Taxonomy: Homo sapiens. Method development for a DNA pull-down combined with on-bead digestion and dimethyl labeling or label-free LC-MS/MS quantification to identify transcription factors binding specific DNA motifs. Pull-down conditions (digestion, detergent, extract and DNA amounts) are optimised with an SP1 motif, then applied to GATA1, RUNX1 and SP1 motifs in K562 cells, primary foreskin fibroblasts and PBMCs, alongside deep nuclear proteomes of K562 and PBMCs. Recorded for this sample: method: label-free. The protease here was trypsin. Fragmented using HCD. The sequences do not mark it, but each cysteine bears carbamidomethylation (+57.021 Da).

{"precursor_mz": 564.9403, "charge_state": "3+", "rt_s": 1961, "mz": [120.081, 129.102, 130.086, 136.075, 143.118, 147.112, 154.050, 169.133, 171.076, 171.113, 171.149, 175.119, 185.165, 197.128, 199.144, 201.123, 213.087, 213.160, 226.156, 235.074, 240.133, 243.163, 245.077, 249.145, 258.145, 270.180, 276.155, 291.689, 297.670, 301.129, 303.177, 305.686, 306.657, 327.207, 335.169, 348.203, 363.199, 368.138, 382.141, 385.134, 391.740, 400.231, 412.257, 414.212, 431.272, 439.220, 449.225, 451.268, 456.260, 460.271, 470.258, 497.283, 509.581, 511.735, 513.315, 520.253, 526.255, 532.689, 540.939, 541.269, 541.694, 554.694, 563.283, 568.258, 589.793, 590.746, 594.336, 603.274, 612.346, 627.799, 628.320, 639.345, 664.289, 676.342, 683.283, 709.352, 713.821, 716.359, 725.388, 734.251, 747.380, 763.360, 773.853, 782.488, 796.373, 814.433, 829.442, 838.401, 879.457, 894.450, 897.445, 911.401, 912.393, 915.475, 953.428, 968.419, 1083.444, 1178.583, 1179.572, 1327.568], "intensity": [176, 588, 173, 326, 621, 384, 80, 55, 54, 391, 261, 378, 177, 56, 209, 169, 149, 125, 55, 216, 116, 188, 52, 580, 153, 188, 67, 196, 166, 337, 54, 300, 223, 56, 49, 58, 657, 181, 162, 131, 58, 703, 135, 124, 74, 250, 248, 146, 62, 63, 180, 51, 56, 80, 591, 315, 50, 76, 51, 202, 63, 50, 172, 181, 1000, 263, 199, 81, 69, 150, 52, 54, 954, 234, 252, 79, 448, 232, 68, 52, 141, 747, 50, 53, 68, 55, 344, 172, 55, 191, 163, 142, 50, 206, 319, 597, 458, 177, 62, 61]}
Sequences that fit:
  RKDLPN[Deamidated]GDIDEYEK | 0.99
Modified residues: deamidation on N6; Formula: C72H113N19O28; Monoisotopic mass: 1691.8002 Da; Source protein: ATP-dependent RNA helicase DDX50 (DDX50, Q9BQ39); Taxon: Homo sapiens; Order taken from the database: R1-D3
Peak assignments:
y1-H2O 129.10
y1-NH3 130.09
imm Y 136.08
y1 147.11
y2-H2O 258.15
y2 276.16
b5++ 305.69
b6++ 363.20
PN[Deamidated]GD internal 385.13
b3 400.23
y3 439.22
b8++ 449.23
b4 513.32
b10++ 563.28
y4 568.26
y10++ 590.75
b11++ 627.80
y5 683.28
b6 725.39
b13++ 773.85
y6 796.37
b8 897.45
y7 911.40
y8 968.42
y9 1083.44